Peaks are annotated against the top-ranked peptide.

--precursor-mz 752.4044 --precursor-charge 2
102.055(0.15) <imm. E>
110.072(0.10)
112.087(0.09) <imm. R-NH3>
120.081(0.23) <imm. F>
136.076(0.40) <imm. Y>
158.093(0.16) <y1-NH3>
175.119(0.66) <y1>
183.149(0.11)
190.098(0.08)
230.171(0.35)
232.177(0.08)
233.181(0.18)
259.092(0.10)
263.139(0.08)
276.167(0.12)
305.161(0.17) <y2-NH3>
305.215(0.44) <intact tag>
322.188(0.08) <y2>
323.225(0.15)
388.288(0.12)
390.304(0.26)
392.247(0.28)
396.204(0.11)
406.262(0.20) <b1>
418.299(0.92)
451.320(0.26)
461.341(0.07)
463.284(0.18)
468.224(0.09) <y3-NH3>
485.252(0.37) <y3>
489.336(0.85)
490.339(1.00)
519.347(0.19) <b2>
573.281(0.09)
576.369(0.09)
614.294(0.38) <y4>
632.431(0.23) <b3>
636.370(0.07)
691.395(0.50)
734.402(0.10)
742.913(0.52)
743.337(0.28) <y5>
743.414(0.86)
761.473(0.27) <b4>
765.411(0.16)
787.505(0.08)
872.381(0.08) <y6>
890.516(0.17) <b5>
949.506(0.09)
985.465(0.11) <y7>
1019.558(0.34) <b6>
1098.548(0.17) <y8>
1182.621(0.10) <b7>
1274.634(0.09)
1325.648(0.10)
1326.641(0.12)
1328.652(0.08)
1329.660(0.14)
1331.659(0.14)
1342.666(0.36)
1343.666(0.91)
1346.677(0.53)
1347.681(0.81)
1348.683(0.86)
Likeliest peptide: (+304.21)-TLLEEEYFR, 99%
Elemental formula: C63[13C]7H107N13[15N]2O21
Error: +0.1 ppm
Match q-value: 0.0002
Protein: DNA mismatch repair protein Msh6 (MSH6, P52701)
Location: 636-644
Organism: Homo sapiens
Neutral mass: 1502.794 Da
Residues the ladder does not order: none

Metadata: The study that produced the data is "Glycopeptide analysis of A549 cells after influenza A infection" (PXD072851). Experimental condition: organism: Homo sapiens; influenza A virus; strain: A549; material: cells; fraction: F13. The peptides come from proteins digested with trypsin. Fragmentation used: HCD.